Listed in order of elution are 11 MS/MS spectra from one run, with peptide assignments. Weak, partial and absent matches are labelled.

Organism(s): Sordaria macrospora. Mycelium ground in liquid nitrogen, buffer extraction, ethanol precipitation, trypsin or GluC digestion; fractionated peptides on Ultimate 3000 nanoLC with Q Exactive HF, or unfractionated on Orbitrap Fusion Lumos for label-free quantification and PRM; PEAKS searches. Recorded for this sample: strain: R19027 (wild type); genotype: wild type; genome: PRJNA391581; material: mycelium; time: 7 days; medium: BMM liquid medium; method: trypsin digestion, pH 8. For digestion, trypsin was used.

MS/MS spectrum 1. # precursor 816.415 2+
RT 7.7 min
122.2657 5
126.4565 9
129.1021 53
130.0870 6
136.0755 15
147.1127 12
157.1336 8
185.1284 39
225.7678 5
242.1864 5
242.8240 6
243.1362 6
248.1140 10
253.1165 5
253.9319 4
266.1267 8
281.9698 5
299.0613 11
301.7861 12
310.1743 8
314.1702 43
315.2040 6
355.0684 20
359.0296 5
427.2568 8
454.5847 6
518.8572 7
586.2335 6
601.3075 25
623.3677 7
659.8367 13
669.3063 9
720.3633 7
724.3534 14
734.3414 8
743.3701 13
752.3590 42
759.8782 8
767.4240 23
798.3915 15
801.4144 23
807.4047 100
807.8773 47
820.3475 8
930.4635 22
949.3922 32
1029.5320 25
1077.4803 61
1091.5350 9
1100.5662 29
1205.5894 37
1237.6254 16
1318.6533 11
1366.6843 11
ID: LAELKKEEAGGSSYK, carrying a sodium ion in place of a proton (+21.982 Da) at an undetermined site [good]
Peak labels:
  807.40 parent-H2O++
  1077.48 y_10
  129.10 y_1-H2O
  314.17 b_3
  185.13 b_2
  1205.59 y_11
  949.39 y_9
  136.08 imm(Y)
  724.35 y_13++
  659.84 y_12++
  743.37 b_14++
  147.11 y_1
  1318.65 y_12
  310.17 y_2
  820.35 y_8
  427.26 b_4
  157.13 a_2
  759.88 y_14++
  243.14 int. EL
  130.09 y_1-NH3
  242.19 int. LK

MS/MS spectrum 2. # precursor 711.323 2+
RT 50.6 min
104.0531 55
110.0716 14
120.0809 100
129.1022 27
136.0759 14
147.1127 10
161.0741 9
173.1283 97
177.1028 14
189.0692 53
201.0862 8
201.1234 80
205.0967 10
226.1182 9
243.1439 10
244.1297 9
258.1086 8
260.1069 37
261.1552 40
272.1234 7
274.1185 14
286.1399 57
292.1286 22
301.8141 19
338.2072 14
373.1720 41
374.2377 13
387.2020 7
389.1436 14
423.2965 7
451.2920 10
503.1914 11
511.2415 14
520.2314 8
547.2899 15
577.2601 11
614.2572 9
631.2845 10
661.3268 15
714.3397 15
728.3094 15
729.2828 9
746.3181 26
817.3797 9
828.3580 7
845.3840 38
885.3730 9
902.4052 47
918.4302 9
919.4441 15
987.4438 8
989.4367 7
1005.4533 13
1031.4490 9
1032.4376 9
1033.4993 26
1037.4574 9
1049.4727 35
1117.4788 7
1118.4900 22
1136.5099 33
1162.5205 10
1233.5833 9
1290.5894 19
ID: MGAENKDVGFSLN[Ammonia-loss]G [fair]
Peak labels:
  120.08 imm(F)
  173.13 int. SL-CO
  201.12 int. SL
  286.14 y_3
  104.05 imm(M)
  189.07 b_2
  902.41 b_9
  373.17 y_4
  845.38 b_8
  260.11 b_3
  1049.47 b_10
  1136.51 b_11
  746.32 b_7
  1033.50 y_10
  292.13 int. GFS
  1118.49 b_11-H2O
  1290.59 y_13
  728.31 b_7-H2O
  919.44 y_9
  177.10 int. GF-CO
  389.14 b_4
  274.12 int. GFS-H2O
  503.19 b_5
  577.26 y_6
  243.14 int. NK
  1162.52 y_11
  631.28 b_6
  205.10 int. GF
  614.26 b_6-NH3
  244.13 int. KD
  161.07 a_2
  1233.58 y_12
  1031.45 b_10-H2O
  729.28 b_7-NH3
  885.37 b_9-NH3
  1032.44 b_10-NH3
  258.11 int. GAE
  201.09 int. AE
  520.23 y_5
  828.36 b_8-NH3
  272.12 int. DVG

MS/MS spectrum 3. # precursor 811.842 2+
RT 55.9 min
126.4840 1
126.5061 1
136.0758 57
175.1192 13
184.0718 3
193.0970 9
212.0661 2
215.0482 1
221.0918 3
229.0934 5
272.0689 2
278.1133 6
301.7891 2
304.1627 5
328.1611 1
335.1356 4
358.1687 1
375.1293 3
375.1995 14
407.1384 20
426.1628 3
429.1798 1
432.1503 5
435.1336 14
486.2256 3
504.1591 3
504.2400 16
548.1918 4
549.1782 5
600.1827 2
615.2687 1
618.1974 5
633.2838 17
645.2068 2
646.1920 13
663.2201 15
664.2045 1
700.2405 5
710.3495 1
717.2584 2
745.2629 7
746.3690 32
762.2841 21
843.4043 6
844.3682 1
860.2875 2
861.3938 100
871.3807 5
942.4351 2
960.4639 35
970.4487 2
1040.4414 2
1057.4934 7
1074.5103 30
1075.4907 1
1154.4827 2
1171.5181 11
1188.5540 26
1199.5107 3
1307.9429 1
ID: C[Pyro-carbamidomethyl]AGYNNVDLEEAER [fair]
Peak labels:
  861.39 y_7
  136.08 imm(Y)
  960.46 y_8
  746.37 y_6
  1074.51 y_9
  1188.55 y_10
  762.28 b_7
  407.14 a_4
  633.28 y_5
  504.24 y_4
  663.22 b_6
  375.20 y_3
  435.13 b_4
  175.12 y_1
  646.19 b_6-NH3
  1171.52 y_10-NH3
  193.10 int. GY-CO
  745.26 b_7-NH3
  1057.49 y_9-NH3
  278.11 int. YN
  229.09 int. NN
  549.18 b_5
  304.16 y_2
  335.14 int. GYN
  221.09 int. GY
  486.23 y_4-H2O
  860.29 b_8-NH3
  272.07 b_3
  645.21 b_6-H2O
  615.27 y_5-H2O
  844.37 y_7-NH3
  328.16 int. NNV
  215.05 b_2
  358.17 y_3-NH3

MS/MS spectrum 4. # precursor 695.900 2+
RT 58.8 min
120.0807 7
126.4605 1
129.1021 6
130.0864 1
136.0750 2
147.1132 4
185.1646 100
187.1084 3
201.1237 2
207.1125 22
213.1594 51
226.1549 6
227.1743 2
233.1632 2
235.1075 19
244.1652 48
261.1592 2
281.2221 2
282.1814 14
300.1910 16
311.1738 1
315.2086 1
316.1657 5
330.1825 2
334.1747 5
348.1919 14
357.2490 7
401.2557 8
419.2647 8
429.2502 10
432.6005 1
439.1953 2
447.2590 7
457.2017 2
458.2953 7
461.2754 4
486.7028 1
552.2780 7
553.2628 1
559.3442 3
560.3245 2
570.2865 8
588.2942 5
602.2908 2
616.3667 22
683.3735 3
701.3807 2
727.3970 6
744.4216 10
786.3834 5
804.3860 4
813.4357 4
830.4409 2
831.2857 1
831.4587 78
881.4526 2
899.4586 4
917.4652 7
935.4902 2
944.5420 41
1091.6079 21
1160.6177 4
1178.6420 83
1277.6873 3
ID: IVSFLSQGTTLPK [firm]
Peak labels:
  185.16 a_2
  1178.64 y_11
  831.46 y_8
  213.16 b_2
  244.17 y_2
  944.54 y_9
  616.37 y_6
  207.11 int. SF-CO
  1091.61 y_10
  235.11 int. SF
  300.19 b_3
  282.18 b_3-H2O
  348.19 int. SFL
  429.25 b_4-H2O
  744.42 y_7
  419.26 a_4
  458.30 y_4
  447.26 b_4
  357.25 y_3
  120.08 imm(F)
  727.40 y_7-NH3
  129.10 y_1-H2O
  226.15 y_2-H2O
  316.17 int. VSF-H2O
  334.17 int. VSF
  147.11 y_1
  1160.62 y_11-H2O
  813.44 y_8-H2O
  559.34 y_5
  187.11 int. VS
  261.16 int. FL
  201.12 int. LS
  330.18 int. SFL-H2O
  233.16 int. FL-CO
  130.09 y_1-NH3

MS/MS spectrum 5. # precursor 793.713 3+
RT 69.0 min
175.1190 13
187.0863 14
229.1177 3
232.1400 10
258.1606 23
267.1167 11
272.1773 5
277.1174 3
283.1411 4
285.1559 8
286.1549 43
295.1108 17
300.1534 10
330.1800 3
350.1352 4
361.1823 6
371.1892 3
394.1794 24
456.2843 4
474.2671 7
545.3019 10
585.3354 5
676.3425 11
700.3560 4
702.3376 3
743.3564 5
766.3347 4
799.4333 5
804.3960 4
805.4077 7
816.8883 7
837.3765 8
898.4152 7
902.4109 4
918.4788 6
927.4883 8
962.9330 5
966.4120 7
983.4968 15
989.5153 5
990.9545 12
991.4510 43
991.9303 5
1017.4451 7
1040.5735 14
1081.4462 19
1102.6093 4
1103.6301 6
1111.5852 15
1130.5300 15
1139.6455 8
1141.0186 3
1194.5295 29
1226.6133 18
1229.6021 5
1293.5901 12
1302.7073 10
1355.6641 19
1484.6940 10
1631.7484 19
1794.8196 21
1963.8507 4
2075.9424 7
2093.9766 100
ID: VWLGEYFEEDKD[Dehydrated]GGNLALEGR [fair]
Peak labels:
  2093.98 y_19
  286.15 b_2
  258.16 a_2
  1794.82 y_16
  1355.66 y_13
  1226.61 y_12
  983.50 y_10
  1111.59 y_11
  175.12 y_1
  990.95 y_18++
  232.14 y_2
  1484.69 y_14
  300.15 int. LGE
  545.30 y_5
  285.16 int. GNL
  474.27 y_4
  361.18 y_3
  283.14 int. KD[Dehydrated]G
  350.14 int. GEY
  1963.85 y_18-NH3
  371.19 int. ALEG
  277.12 int. FE

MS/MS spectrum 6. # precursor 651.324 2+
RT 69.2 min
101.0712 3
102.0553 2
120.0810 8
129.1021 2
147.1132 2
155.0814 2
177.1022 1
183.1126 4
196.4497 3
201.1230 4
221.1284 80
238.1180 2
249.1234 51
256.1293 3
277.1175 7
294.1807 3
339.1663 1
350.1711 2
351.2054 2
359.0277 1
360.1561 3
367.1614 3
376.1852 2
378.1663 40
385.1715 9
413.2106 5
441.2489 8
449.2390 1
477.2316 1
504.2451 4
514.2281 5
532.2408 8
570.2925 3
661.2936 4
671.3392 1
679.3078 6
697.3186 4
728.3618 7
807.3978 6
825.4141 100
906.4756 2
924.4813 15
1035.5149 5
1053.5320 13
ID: TFEVPGTEFFK [firm]
Peak labels:
  825.41 y_7
  221.13 a_2
  249.12 b_2
  378.17 b_3
  924.48 y_8
  1053.53 y_9
  385.17 int. PGTE
  532.24 int. PGTEF
  120.08 imm(F)
  441.25 y_3
  728.36 y_6
  277.12 int. FE
  807.40 y_7-H2O
  679.31 int. PGTEFF
  413.21 y_7++
  1035.51 y_9-H2O
  360.16 b_3-H2O
  256.13 int. PGT
  294.18 y_2
  570.29 y_4
  129.10 y_1-H2O
  238.12 int. PGT-H2O
  147.11 y_1
  350.17 a_3
  102.06 imm(E)
  155.08 int. PG
  376.19 int. FEV
  906.48 y_8-H2O
  477.23 b_4
  671.34 y_5
  449.24 a_4

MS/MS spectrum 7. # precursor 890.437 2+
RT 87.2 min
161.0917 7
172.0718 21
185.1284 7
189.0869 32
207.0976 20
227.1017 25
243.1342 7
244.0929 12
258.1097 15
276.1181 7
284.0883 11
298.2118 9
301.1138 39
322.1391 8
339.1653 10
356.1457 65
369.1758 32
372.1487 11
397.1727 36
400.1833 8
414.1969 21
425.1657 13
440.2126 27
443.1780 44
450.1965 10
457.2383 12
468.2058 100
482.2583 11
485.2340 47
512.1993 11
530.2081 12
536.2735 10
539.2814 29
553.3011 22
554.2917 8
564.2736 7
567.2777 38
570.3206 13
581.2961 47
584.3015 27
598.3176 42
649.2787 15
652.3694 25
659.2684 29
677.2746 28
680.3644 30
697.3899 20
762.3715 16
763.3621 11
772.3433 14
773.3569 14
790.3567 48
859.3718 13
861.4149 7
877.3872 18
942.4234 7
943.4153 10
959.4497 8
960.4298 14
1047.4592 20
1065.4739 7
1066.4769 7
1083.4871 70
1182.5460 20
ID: GNELAIVPEESSFLSTS [firm]
Peak labels:
  468.21 b_5-NH3
  1083.49 y_10
  356.15 int. PEE
  485.23 b_5
  581.30 b_6-NH3
  443.18 int. PEES
  598.32 b_6
  301.11 b_3
  397.17 b_4-NH3
  189.09 y_2-H2O
  680.36 b_7-NH3
  677.27 int. PEESSF
  227.10 int. PE
  414.20 b_4
  172.07 b_2
  207.10 y_2
  697.39 b_7
  1182.55 y_11
  570.32 a_6
  244.09 int. NE
  530.21 int. PEESS
  457.24 a_5
  284.09 b_3-NH3
  536.27 y_5-H2O
  298.21 int. LAI
  554.29 y_5
  322.14 int. SSF
  243.13 int. EL
  185.13 int. LA
  1066.48 y_10-H2O M+1
  1065.47 y_10-H2O
  276.12 y_3-H2O

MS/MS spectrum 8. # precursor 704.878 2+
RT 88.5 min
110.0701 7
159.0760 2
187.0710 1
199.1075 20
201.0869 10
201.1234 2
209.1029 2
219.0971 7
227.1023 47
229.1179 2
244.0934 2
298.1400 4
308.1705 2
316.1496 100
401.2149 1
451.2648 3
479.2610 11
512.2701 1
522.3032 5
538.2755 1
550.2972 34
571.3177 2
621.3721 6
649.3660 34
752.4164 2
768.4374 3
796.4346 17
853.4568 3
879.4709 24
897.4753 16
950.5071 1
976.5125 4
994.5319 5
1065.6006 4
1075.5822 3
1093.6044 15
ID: DLLHAVFTPVPEA [firm]
Peak labels:
  316.15 y_3
  227.10 int. PE
  649.37 b_6
  550.30 b_5
  879.47 b_8-H2O
  199.11 int. TP
  796.43 b_7
  897.48 b_8
  1093.60 b_10
  479.26 b_4
  201.09 y_2-H2O
  219.10 y_2
  110.07 imm(H)
  621.37 a_6
  994.53 b_9
  522.30 a_5
  298.14 y_3-H2O
  1065.60 a_10
  768.44 a_7
  451.26 a_4
  1075.58 b_10-H2O
  209.10 int. HA
  308.17 int. HAV
  201.12 a_2
  229.12 b_2
  512.27 y_5

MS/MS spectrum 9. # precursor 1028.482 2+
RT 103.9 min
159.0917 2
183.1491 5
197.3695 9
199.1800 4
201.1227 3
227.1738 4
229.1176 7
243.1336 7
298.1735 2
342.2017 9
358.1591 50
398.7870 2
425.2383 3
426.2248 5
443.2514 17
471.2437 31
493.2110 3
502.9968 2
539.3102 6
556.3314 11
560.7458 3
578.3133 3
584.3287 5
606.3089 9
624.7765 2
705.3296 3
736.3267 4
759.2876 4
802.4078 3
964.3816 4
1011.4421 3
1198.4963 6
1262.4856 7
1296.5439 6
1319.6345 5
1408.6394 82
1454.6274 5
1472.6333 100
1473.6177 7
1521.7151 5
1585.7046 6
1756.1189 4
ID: LEDLLPLSFGPDQM[Oxidation]GVESA and a sodium ion in place of a proton (+21.982 Da), position not fixed by the fragments [tentative]
Peak labels:
  1472.63 y_14
  1408.64 y_14-CH4SO
  358.16 b_3
  471.24 b_4
  443.25 a_4
  556.33 a_5
  342.20 int. DLL
  229.12 int. DL
  1262.49 y_12
  243.13 b_2
  1198.50 y_12-CH4SO
  1585.70 y_15
  1319.63 b_12
  584.33 b_5
  1454.63 y_14-H2O
  1521.72 y_15-CH4SO
  199.18 int. LL-CO
  227.17 int. LL
  201.12 int. LS
  298.17 int. PLS

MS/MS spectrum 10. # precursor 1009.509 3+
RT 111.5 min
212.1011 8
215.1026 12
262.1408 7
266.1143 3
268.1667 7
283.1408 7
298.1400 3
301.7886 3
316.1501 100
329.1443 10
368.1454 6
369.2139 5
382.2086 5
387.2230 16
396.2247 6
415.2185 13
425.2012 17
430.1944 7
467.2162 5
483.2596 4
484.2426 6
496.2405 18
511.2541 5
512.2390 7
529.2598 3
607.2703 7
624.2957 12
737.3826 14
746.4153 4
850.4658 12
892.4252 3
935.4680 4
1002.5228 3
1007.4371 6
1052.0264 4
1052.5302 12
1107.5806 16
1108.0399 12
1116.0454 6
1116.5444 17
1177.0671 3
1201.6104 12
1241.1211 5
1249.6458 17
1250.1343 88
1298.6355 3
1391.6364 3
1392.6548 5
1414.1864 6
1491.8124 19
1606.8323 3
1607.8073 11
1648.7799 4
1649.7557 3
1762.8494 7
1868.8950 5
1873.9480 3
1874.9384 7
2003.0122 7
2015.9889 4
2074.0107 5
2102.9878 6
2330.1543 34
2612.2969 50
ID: SLDVNPAVQSFFDDLRDGTVLLQAYDK [firm]
Peak labels:
  316.15 b_3
  2612.30 y_23
  2330.15 y_20
  1491.81 y_13
  496.24 y_4
  1249.65 y_22++
  425.20 y_3
  387.22 a_4
  737.38 y_6
  415.22 b_4
  624.30 y_5
  215.10 int. DV
  850.47 y_7
  329.14 int. DVN
  212.10 int. NP
  268.17 int. PAV
  607.27 y_5-NH3
  512.24 b_5-NH3
  262.14 y_2
  283.14 int. NPA
  1116.05 y_19++
  396.22 int. PAVQ
  382.21 int. VNPA
  1241.12 y_22-NH3++
  511.25 b_5-H2O
  2015.99 y_17
  1052.03 y_18++
  1648.78 b_15
  746.42 y_13++
  1606.83 y_14
  298.14 b_3-H2O
  529.26 b_5

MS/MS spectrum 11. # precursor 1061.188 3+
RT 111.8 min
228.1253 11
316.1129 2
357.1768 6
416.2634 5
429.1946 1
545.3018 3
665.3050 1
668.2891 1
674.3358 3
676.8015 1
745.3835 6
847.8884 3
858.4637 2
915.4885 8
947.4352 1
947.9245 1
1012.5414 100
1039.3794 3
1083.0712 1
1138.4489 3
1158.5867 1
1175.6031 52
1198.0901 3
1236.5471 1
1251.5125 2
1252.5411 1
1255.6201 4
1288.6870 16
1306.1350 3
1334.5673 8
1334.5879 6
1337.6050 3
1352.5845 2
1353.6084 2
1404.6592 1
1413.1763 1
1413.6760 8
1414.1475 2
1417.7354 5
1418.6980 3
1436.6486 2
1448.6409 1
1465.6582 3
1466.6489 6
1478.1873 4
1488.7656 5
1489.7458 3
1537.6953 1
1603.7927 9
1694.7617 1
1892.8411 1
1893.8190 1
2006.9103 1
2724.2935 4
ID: NLETNTDNDVLTILDAEIYPGLAEEGLAR with a sodium ion in place of a proton (+21.982 Da); the site is not settled [good]
Peak labels:
  1012.54 y_10
  1175.60 y_11
  1288.69 y_12
  1603.79 y_15
  915.49 y_9
  745.38 y_7
  357.18 b_3
  1334.59 b_12-H2O
  1466.65 b_13 M+1
  1488.77 y_14
  1417.74 y_13
  416.26 y_4
  2724.29 y_25
  1039.38 b_9
  1138.45 b_10
  1465.66 b_13
  674.34 y_6
  545.30 y_5
  1352.58 b_12
  316.11 int. DAE
  858.46 y_8
  429.19 int. LDAE
  1404.66 y_26-NH3++
  1158.59 y_11-NH3
  1413.18 y_26++
  1448.64 b_13-NH3